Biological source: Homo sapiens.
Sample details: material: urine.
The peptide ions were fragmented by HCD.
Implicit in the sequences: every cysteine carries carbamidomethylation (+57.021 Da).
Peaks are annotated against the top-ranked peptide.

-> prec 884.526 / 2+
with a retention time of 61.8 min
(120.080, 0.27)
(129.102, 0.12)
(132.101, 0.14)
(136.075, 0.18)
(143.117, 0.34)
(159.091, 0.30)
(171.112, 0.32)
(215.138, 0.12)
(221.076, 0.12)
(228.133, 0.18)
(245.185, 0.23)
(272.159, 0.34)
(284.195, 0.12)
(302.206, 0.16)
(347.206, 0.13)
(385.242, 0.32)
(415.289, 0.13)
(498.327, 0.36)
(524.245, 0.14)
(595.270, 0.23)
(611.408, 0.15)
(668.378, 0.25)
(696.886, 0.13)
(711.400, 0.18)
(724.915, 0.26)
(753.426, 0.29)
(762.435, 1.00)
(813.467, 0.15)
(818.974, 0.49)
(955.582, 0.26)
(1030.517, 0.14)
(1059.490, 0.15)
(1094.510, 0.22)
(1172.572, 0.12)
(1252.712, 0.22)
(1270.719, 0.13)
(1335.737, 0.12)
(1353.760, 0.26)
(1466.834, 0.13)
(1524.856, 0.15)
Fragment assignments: 132.101 is y1, 245.185 is y2, 302.206 is y3, 415.289 is y4, 955.582 is y9, 1270.719 is y12, 272.159 is b3, 385.242 is b4, 498.327 is b5, 611.408 is b6, 813.467 is b8, 1252.712 is b12, 1353.760 is b13, 1466.834 is b14, 762.435 is b15++, 818.974 is b16++, 284.195 is y3-H2O, 1335.737 is b13-H2O, 668.378 is b13-H2O++, 724.915 is b14-H2O++, 753.426 is b15-H2O++, 143.117 is GL-CO internal, 171.112 is GL internal, 215.138 is TI internal
Best candidate: TGLLLLSDPDKVTIGLL (0.99)
PTMs: none; Chemical formula: C81H142N18O25; Monoisotopic mass: 1767.0394 Da; Share of listed intensity explained: 69%; Source protein: Inter-alpha-trypsin inhibitor heavy chain H4 (ITIH4, Q14624); Protein's organism: Homo sapiens; Measured neutral mass: 1767.037 Da; Order not shown by the fragments: T1-L3, S7-D8, P9-V12